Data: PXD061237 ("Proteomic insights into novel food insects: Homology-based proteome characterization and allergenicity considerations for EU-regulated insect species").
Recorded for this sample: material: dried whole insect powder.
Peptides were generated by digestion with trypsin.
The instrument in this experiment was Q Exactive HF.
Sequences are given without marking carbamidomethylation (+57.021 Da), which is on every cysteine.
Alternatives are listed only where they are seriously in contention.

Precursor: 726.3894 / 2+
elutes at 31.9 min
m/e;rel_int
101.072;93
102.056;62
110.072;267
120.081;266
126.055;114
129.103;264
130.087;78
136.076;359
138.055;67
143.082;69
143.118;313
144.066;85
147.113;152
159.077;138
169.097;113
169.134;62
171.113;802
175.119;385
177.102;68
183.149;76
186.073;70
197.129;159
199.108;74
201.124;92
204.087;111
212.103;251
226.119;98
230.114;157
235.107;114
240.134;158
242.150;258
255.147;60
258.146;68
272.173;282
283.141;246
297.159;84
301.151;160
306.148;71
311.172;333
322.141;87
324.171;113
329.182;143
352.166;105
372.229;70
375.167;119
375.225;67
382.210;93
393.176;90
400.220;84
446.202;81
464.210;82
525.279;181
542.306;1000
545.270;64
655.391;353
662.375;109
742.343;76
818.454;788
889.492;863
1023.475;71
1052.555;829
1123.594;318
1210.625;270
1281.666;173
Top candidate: VAASAYAYIPQAAR
Confidence in the match: 0.99
Precursor mass error: +5.1 ppm
Intensity explained: 70%
Bond coverage: 9 of 13
Protein match: Vitellogenin A (VgA, A0A1L5LBJ0)
Position in protein: 28-41
Assigned peaks: 101.072 [immonium Q]; 136.076 [immonium Y]; 143.082 [internal-AA]; 143.118 [a2]; 159.077 [internal-AS]; 171.113 [b2]; 175.119 [y1]; 212.103 [internal-AAS-H2O]; 226.119 [internal-PQ]; 230.114 [internal-AAS]; 235.107 [internal-AY]; 242.150 [b3]; 297.159 [internal-PQA]; 301.151 [internal-AASA]; 306.148 [internal-AYA]; 311.172 [b4-H2O]; 322.141 [internal-SAY]; 329.182 [b4]; 382.210 [b5-H2O]; 393.176 [internal-ASAY]; 400.220 [b5]; 525.279 [y5-NH3]; 542.306 [y5]; 545.270 [b6-H2O]; 655.391 [y6]; 818.454 [y7]; 889.492 [y8]; 1052.555 [y9]; 1123.594 [y10]; 1210.625 [y11]; 1281.666 [y12]